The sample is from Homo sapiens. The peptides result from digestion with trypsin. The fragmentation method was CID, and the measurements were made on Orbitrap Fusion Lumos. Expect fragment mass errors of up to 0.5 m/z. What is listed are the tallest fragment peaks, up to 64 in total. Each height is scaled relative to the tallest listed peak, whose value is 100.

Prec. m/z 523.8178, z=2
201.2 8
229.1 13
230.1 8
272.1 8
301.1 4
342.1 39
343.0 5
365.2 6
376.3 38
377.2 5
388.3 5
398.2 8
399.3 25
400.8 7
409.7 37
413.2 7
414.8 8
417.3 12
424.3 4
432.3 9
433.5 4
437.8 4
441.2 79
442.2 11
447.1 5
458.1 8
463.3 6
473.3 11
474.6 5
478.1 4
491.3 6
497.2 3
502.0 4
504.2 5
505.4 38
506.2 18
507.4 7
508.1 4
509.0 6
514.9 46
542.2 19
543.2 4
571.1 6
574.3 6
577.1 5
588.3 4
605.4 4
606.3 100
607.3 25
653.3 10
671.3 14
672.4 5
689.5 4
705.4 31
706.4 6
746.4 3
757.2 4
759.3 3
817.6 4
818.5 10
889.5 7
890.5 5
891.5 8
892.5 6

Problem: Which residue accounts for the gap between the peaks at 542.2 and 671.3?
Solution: Between the peaks lies a gap of 129.1, matching glutamate (E), for which the residue mass is 129.0.

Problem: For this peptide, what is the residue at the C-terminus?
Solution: Lysine, i.e. K.

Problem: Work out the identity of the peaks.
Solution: 201.2 is a2 | 229.1 is b2 | 342.1 is b3 | 376.3 is y1 | 377.2 is y1 isotope | 409.7 is y5++ | 413.2 is a4 | 441.2 is b4 | 442.2 is b4 isotope | 505.4 is y2 | 514.9 is precursor-H2O++ | 542.2 is b5 | 543.2 is b5 isotope | 588.3 is y3-H2O | 606.3 is y3 | 607.3 is y3 isotope | 653.3 is b6-H2O | 671.3 is b6 | 672.4 is b6 isotope | 705.4 is y4 | 706.4 is y4 isotope | 818.5 is y5

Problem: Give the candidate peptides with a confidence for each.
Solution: DILVTEK[+229.1629], probability 0.99